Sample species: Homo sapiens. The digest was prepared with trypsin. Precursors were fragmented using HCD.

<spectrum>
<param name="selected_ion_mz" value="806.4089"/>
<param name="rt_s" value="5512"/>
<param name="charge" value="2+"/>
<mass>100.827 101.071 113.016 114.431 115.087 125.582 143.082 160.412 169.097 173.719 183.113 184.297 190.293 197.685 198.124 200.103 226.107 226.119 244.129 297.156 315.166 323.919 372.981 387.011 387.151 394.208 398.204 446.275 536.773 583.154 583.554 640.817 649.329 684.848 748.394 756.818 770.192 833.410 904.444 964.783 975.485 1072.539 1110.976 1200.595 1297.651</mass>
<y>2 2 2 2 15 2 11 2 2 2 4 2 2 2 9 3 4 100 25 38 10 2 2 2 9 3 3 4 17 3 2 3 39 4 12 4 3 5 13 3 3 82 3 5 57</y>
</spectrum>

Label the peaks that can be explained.
y4 446.28
y8 833.41
y9 +A 904.44
y10 +A 975.49
y11 +P 1072.54
y11++ 536.77
y12 +Q 1200.60
y13 +P 1297.65
y13++ 649.33
y14++ +A 684.85
b1 +[Carbamyl]-V 143.08
b2 +T 244.13
b3 +A 315.17
y13-NH3++ 640.82
b2-H2O 226.12
b3-H2O 297.16
b4-H2O 394.21
a1 115.09
int(AP) 169.10
int(TAPQ) 398.20
Q immonium 101.07

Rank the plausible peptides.
[Carbamyl]-VTAPQPAATNGDLASR (confidence 99%)

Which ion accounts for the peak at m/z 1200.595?
At m/z 1200.595 the ion is y12, which denotes the last 12 residues (QPAATNGDLASR), charge 1+.

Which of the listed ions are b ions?
b1, b2 and b3.